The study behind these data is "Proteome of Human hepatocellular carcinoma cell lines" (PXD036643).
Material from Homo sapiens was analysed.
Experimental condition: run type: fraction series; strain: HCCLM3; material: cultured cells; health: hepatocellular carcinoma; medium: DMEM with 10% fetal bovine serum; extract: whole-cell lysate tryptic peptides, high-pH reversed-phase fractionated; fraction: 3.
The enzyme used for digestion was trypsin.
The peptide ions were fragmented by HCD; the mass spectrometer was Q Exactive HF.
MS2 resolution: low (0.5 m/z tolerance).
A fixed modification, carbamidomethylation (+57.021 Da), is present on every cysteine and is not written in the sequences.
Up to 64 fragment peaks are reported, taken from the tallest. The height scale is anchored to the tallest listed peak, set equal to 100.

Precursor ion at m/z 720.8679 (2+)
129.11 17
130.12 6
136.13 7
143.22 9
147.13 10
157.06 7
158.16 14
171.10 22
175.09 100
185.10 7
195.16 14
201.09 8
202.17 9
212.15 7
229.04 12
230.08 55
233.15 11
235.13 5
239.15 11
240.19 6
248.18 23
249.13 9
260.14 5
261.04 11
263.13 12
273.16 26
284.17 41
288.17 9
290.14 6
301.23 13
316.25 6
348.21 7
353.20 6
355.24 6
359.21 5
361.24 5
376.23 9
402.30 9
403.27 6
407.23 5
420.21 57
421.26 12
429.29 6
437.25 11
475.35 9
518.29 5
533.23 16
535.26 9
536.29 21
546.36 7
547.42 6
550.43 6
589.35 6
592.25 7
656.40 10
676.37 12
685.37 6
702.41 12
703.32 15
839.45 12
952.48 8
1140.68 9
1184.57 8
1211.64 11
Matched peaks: y1 +K (147.13), y2 +T (248.18), y3 +I (361.24), y4 +N (475.35), y5 +N (589.35), y6 +S (676.37), y7 +Y (839.45), y7²⁺ (420.21), y8 +L (952.48), y10 +ST (1140.68), y11 +A (1211.64), b2 +TQ (230.08), b3 +A (301.23), y1-H2O (129.11), y9-H2O²⁺ (518.29), b2-H2O (212.15), b3-NH3 (284.17), a2 (202.17), a3 (273.16), imm. Y (136.13)
Match: TQASTLYSNNITK
Conf.: 99%
Mods: none | Share of listed intensity explained: 41% | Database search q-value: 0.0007 | Observed mass: 1439.721 Da | Peptide ends: one end was not made by the enzyme | Stretches of unproven order: T1-Q2, S4-T5